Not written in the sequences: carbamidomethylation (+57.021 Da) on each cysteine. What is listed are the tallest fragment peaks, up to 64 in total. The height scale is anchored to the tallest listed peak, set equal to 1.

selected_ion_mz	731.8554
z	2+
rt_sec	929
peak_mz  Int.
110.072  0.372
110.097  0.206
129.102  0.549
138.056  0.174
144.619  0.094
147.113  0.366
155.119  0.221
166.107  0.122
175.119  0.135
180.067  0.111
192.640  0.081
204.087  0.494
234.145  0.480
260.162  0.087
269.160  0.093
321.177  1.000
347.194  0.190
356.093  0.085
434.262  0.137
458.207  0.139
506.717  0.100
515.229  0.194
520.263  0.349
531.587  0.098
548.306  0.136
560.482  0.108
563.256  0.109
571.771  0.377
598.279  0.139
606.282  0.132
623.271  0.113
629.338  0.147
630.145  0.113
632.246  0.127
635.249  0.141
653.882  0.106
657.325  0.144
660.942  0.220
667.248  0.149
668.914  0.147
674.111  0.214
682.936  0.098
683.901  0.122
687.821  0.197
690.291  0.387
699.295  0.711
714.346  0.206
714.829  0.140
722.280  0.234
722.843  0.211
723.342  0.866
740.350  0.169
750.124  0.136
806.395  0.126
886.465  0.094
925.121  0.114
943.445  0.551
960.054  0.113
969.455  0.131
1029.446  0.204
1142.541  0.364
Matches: {"[Delta:H(2)C(2)]-KNNHHEENISSK": 0.80, "another sequence or form": 0.20}
Observed mass: 1461.696 Da
Peak labels: 147.113 -> y(1); 234.145 -> y(2); 321.177 -> y(3); 434.262 -> y(4); 548.306 -> y(5); 806.395 -> y(7); 943.445 -> y(8); 155.119 -> b(1); 269.160 -> b(2); 520.263 -> b(4); 657.325 -> b(5); 458.207 -> b(7)^2+; 1029.446 -> b(8); 515.229 -> b(8)^2+; 1142.541 -> b(9); 571.771 -> b(9)^2+; 129.102 -> y(1)-H2O; 506.717 -> b(8)-NH3^2+; 563.256 -> b(9)-NH3^2+; 606.282 -> b(10)-H2O^2+; 722.843 -> precursor-H2O^2+; 723.342 -> precursor-NH3^2+; 110.072 -> imm. H

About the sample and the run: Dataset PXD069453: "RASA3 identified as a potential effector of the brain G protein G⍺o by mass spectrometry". The sample is from Mus musculus. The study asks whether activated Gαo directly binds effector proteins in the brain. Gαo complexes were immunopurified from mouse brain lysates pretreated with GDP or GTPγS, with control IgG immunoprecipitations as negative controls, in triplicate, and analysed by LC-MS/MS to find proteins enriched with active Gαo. The protease used was trypsin. Acquired on Q Exactive Plus with HCD.